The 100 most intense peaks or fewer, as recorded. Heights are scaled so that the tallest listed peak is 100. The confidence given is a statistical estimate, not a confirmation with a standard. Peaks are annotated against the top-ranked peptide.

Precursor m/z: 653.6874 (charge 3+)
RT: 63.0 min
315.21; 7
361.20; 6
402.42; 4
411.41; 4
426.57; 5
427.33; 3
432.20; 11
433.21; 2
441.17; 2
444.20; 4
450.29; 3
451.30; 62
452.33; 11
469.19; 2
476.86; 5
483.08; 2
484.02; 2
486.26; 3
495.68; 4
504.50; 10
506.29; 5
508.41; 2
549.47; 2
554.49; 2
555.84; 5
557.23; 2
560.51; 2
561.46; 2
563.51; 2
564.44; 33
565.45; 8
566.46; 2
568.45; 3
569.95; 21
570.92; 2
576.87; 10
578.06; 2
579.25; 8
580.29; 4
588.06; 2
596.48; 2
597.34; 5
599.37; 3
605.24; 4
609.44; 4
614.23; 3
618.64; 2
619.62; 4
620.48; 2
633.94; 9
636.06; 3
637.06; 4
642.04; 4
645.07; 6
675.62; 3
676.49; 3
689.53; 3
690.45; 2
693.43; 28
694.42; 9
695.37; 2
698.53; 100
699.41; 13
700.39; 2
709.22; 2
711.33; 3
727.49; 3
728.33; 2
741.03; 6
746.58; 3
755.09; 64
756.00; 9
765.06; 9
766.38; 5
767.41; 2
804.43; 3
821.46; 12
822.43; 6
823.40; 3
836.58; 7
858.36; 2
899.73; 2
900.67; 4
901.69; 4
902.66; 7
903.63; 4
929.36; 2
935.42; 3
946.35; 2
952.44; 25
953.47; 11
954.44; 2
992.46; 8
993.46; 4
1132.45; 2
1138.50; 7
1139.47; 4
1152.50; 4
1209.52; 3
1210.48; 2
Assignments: 451.30 -> y1, 452.33 -> y1 iso1, 504.50 -> y5²⁺, 506.29 -> b2, 564.44 -> y2, 565.45 -> y2 iso1, 569.95 -> b7²⁺, 597.34 -> y7²⁺, 633.94 -> b8²⁺, 693.43 -> y3, 694.42 -> y3 iso1, 698.53 -> b9²⁺, 755.09 -> b10²⁺, 766.38 -> b4, 767.41 -> b4 iso1, 804.43 -> y4-NH3, 821.46 -> y4, 822.43 -> y4 iso1, 952.44 -> b6, 953.47 -> b6 iso1, 1138.50 -> b7, 1139.47 -> b7 iso1
Interpretation: [TMTpro]-SNPYGEWQEIK[TMTpro]
Confidence: 0.99
Formula: C77[13C]14H137N17[15N]4O26 | Mass error: +0.5 ppm | Share of listed intensity explained: 60% | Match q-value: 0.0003 | From protein: WW domain-binding protein 4 (WBP4, O75554) | Residues: 291-301 | Species: Homo sapiens | Precursor neutral mass: 1958.040 Da

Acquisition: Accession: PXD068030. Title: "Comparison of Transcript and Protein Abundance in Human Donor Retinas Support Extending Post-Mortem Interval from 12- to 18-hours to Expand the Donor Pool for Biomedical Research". Organism(s): Homo sapiens. The proteins were cleaved with trypsin. Mass spectrometer: Orbitrap Eclipse. Fragmentation method: CID. MS2 resolution: low (0.5 m/z tolerance).